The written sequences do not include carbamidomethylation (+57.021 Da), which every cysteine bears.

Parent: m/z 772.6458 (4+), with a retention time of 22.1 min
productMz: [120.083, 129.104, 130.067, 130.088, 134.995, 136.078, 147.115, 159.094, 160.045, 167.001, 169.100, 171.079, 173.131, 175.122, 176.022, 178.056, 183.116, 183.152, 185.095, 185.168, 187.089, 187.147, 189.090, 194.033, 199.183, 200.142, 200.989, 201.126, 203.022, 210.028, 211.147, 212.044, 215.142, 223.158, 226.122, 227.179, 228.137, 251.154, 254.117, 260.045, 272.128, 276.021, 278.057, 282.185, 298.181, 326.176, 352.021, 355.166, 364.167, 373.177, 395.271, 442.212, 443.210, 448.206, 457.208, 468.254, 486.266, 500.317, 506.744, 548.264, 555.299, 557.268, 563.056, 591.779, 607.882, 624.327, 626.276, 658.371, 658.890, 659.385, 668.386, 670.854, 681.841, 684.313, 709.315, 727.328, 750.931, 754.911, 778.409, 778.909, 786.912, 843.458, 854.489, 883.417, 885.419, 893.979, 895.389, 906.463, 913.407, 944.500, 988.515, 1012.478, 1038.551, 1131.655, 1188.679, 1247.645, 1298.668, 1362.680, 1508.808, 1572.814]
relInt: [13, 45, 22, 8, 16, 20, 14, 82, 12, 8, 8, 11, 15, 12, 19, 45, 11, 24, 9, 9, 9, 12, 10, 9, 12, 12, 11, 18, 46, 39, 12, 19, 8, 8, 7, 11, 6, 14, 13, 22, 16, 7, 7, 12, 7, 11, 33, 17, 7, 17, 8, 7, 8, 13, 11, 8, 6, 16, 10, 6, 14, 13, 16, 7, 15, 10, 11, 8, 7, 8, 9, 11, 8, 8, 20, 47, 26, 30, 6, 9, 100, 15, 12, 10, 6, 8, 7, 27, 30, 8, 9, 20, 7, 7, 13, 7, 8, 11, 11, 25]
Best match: HLCTNTWVTSTTIPIDTEEERPVM(ox)LK
Conf.: probable, 90%
Molecular formula: C133H215N35O45S2
Theoretical neutral mass: 3086.5053 Da
Precursor error: +15.8 ppm
Matched intensity: 42%
Taxon: Mus musculus
Order not shown by the fragments: H1-L2, C3-N5, P14-I15, T17-L25
Identified fragments: y_13^2+ 786.912; immonium W 159.094; b_6 727.328; y_1-H2O 129.104; b_7 913.407; y_13-CH4SO^2+ 754.911; y_13 1572.814; b_8 1012.478; b_6-H2O 709.315; b_6-H2O^2+ 355.166; y_14^2+ 843.458; b_2 251.154; y_1 147.115; b_7-H2O^2+ 448.206; b_9^2+ 557.268; b_7^2+ 457.208; y_11 1362.680; int. PID 326.176; y_13-CH4SO 1508.808; b_5 626.276; y_10^2+ 624.327; b_8^2+ 506.744; y_11^2+ 681.841; y_1-NH3 130.088; y_16^2+ 944.500; y_15^2+ 893.979; a_2 223.158; y_11-CH4SO 1298.668; y_10 1247.645; b_6^2+ 364.167; y_18^2+ 1038.551; b_10-H2O^2+ 591.779; a_7 885.419; b_9-H2O^2+ 548.264

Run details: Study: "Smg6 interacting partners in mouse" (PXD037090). Species: Mus musculus. Sample conditions: material: testis lysate; treatment: immunoprecipitation with anti-SMG7. Peptides were generated by digestion with trypsin. Acquired on LTQ Orbitrap Elite with HCD.